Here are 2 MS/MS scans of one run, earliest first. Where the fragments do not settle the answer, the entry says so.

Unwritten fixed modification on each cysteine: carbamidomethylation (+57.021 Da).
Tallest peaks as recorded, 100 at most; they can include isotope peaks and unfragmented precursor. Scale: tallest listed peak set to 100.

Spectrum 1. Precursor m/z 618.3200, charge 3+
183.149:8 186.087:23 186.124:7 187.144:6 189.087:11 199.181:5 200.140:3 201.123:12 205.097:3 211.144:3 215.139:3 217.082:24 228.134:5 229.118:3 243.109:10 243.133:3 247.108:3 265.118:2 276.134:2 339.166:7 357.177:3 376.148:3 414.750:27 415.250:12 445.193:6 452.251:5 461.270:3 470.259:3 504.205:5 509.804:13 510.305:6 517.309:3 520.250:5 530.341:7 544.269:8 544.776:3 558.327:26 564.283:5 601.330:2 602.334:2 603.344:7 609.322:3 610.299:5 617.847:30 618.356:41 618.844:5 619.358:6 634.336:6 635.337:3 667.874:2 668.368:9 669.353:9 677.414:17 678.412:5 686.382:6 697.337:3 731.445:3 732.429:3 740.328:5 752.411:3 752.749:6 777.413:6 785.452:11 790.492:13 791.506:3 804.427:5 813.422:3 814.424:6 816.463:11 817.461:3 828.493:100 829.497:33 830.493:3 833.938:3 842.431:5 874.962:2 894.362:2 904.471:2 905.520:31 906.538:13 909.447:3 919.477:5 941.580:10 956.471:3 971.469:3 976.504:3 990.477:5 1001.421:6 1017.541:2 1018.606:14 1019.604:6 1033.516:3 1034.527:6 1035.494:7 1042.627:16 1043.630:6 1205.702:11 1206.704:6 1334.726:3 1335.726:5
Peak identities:
517.309 → y4
731.445 → y6 +IT
828.493 → y7 +P
414.750 → y7²⁺
941.580 → y8 +I
1042.627 → y9 +T
1205.702 → y10 +Y
603.344 → y10²⁺
1334.726 → y11 +E
667.874 → y11²⁺
186.087 → b2 +NA
243.109 → b3 +G
601.330 → y5-NH3
894.362 → b8-H2O
276.134 → int. AGF
415.250 → y7²⁺ 13C
829.497 → y7 13C
830.493 → y7 13C2
1043.630 → y9 13C
1206.704 → y10 13C
1335.726 → y11 13C
Match: NAGFQ[Deamidated]EYTIPITVKDR
Conf.: toss-up
Lower-ranked matches: NAGFQEYTIPITVKDR selected as M+1 (toss-up)
A deamidated peptide is hard to tell from a heavier isotope of the unmodified one.
Source protein: Desmocollin-3 (DSC3, Q14574)

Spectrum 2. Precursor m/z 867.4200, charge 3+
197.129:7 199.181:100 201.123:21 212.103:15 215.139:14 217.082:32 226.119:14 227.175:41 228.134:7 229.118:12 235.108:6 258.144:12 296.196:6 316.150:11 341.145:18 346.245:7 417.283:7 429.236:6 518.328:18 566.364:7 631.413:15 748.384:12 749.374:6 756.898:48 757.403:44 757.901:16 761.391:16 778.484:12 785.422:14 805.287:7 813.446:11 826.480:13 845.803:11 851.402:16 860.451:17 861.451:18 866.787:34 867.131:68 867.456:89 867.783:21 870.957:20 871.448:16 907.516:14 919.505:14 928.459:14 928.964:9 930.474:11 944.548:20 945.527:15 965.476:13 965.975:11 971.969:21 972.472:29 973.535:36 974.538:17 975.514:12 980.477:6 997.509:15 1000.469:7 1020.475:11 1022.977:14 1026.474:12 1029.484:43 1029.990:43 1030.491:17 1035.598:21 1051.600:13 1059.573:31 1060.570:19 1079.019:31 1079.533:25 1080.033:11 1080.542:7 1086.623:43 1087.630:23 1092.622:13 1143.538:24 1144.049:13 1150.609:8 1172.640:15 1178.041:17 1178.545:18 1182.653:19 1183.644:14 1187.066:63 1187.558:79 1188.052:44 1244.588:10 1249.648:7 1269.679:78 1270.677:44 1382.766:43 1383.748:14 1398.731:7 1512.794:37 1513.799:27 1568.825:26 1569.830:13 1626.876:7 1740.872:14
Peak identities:
346.245 → y3 +AKK
417.283 → y4 +A
518.328 → y5 +T
631.413 → y6 +L
778.484 → y7 +F
907.516 → y8 +E
1035.598 → y9 +Q
1182.653 → y10 +F
1269.679 → y11 +S
1382.766 → y12 +I
1568.825 → y14 +GE
1740.872 → y16 +GD
870.957 → y16²⁺
928.459 → y17²⁺ +D
971.969 → y18²⁺ +S
1029.484 → y19²⁺ +D
1079.019 → y20²⁺ +V
1143.538 → y21²⁺ +E
1187.066 → y22²⁺ +S
227.175 → b2 +LI
1020.475 → y19-H2O²⁺
1178.041 → y22-H2O²⁺
296.196 → b3-H2O
199.181 → a2
197.129 → int. LT-H2O
201.123 → int. IS
215.139 → int. LT
217.082 → int. SE
229.118 → int. EV
235.108 → int. SF
316.150 → int. SEV
429.236 → int. ISEV
928.964 → y17²⁺ 13C
972.472 → y18²⁺ 13C
1029.990 → y19²⁺ 13C
1030.491 → y19²⁺ 13C2
1144.049 → y21²⁺ 13C
1178.545 → y22-H2O²⁺ 13C
1187.558 → y22²⁺ 13C
1188.052 → y22²⁺ 13C2
1270.677 → y11 13C
1569.830 → y14 13C
Match: LISEVDSDGDGEISFQEFLTAAKK selected as M+1
Conf.: very likely
Modified residues: none
Source protein: Calmodulin-like protein 5 (CALML5, Q9NZT1)

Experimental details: The sample comes from Homo sapiens. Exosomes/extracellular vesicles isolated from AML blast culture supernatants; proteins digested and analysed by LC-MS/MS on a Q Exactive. Conditions of this sample: material: exosomes (extracellular vesicles) from AML blasts; clinical group: acute myeloid leukemia; method: LC-MS/MS, Q Exactive. The protein sample was treated with trypsin for digestion. Fragmentation used: HCD.